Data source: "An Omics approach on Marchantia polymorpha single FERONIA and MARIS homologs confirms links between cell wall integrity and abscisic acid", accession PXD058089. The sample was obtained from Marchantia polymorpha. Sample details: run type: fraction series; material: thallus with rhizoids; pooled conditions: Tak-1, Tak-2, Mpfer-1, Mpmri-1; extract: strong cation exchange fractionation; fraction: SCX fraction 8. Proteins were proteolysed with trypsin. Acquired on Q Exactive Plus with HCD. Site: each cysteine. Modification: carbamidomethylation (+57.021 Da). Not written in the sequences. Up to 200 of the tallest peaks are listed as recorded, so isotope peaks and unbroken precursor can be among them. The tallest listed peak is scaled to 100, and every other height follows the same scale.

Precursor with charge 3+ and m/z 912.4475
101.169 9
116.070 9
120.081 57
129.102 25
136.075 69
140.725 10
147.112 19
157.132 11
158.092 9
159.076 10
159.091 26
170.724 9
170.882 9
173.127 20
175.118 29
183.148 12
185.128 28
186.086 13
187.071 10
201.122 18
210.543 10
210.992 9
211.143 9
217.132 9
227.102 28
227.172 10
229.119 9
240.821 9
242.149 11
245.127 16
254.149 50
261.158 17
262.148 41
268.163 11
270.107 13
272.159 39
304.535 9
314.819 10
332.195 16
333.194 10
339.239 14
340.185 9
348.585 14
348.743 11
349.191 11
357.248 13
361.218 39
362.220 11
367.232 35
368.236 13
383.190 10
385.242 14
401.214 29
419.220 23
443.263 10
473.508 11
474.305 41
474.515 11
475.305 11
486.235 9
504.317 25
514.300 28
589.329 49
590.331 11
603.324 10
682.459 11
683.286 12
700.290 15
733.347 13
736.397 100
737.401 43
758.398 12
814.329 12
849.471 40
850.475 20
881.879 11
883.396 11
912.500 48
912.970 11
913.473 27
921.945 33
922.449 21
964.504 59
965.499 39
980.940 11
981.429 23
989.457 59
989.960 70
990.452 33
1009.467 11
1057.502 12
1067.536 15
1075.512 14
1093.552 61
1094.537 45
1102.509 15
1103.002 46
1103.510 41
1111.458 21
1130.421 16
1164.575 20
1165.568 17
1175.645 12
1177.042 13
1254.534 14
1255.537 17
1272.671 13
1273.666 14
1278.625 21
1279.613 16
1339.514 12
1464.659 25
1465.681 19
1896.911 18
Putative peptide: LASIFPEPDGPFGENAEDIFDIVSR (0.99)
Modifications: none | Mass error: +2.9 ppm | Bond coverage: 16 of 24 | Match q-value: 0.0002 | Measured neutral mass: 2734.321 Da | Stretches of unproven order: L1-A2, P6-E7, P8-E14
Peaks accounted for: y1 +R at 175.118 | y2 +S at 262.148 | y3 +V at 361.218 | y4 +I at 474.305 | y5 +D at 589.329 | y6 +F at 736.397 | y7 +I at 849.471 | y8 +D at 964.504 | y9 +E at 1093.552 | y10 +A at 1164.575 | y11 +N at 1278.625 | y18^2 at 989.457 | y20^2 +PE at 1102.509 | b2 +LA at 185.128 | b3 +S at 272.159 | b4 +I at 385.242 | b7 +FPE at 758.398 | y1-NH3 at 158.092 | y2-NH3 at 245.127 | y18-NH3^2 at 980.940 | b3-H2O at 254.149 | b4-H2O at 367.232 | b5-H2O at 514.300 | a2 at 157.132 | a4 at 357.248 | internal-AS at 159.076 | internal-SI-CO at 173.127 | internal-NA at 186.086 | internal-GE at 187.071 | internal-SI at 201.122 | internal-PE at 227.102 | internal-DI at 229.119 | internal-IF at 261.158 | internal-PDG at 270.107 | imm(F) at 120.081 | y3 M+1 at 362.220 | b4-H2O M+1 at 368.236 | y4 M+1 at 475.305 | y5 M+1 at 590.331 | y6 M+1 at 737.401 | y7 M+1 at 850.475 | y8 M+1 at 965.499 | y18^2 M+1 at 989.960 | y10 M+1 at 1165.568